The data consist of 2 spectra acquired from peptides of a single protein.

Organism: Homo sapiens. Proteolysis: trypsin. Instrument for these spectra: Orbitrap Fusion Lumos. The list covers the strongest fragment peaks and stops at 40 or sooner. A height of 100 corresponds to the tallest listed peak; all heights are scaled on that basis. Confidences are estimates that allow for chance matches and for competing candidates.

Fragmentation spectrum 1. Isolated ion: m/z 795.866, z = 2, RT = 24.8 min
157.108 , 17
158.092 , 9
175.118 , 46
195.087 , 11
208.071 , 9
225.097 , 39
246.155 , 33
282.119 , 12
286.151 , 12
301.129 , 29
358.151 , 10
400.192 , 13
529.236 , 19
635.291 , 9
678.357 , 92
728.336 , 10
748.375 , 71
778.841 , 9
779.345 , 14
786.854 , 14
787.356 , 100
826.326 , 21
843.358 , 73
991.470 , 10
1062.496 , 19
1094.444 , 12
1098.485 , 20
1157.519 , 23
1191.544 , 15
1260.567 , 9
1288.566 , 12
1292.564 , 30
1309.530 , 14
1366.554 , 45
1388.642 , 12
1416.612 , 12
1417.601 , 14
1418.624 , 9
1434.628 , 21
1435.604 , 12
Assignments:
175.118: y1
635.291: y6
748.375: y7
991.470: y9
1062.496: y10
1191.544: y11
1434.628: y13
400.192: b3
529.236: b4
728.336: b6
843.358: b7
1157.519: b11
1288.566: b12
1416.612: b13
157.108: y1-H2O
158.092: y1-NH3
286.151: y2-NH3
1417.601: y13-NH3
826.326: b7-NH3
1260.567: a12
786.854: prec-H2O(2+)
787.356: prec-NH3(2+)
Potential peptides:
1. RNEEAQDLSGGMQR | confident
Further peaks fit a co-eluting peptide: YHGHSMSDPGVSYR (2+, m/z 796.85): b2 301.129, b3 358.151, y6 678.357, y10 1098.485, y12 1292.564

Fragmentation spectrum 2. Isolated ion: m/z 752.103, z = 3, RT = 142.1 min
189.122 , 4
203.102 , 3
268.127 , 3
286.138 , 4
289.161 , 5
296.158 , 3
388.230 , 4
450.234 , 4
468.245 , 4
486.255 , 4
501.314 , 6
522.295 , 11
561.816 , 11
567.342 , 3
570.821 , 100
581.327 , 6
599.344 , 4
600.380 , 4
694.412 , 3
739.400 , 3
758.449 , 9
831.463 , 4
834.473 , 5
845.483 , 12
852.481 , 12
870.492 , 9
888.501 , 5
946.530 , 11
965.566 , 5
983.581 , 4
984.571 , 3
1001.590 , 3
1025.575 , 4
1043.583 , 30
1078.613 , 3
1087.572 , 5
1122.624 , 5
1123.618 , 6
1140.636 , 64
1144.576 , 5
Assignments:
289.161: y3
388.230: y4
501.314: y5
600.380: y6
758.449: y8
845.483: y9
946.530: y10
1043.583: y11
522.295: y11(2+)
1140.636: y12
570.821: y12(2+)
203.102: b2
888.501: b9
1001.590: b10
1025.575: y11-H2O
1122.624: y12-H2O
1123.618: y12-NH3
561.816: y12-H2O(2+)
286.138: b3-H2O
486.255: b5-H2O
599.344: b6-H2O
870.492: b9-H2O
983.581: b10-H2O
296.158: PPT internal
Potential peptides:
1. TTTLSILTGLLPPTSGTVLVGGR | confident

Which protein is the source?
Retinal-specific phospholipid-transporting ATPase ABCA4 (ABCA4, P78363).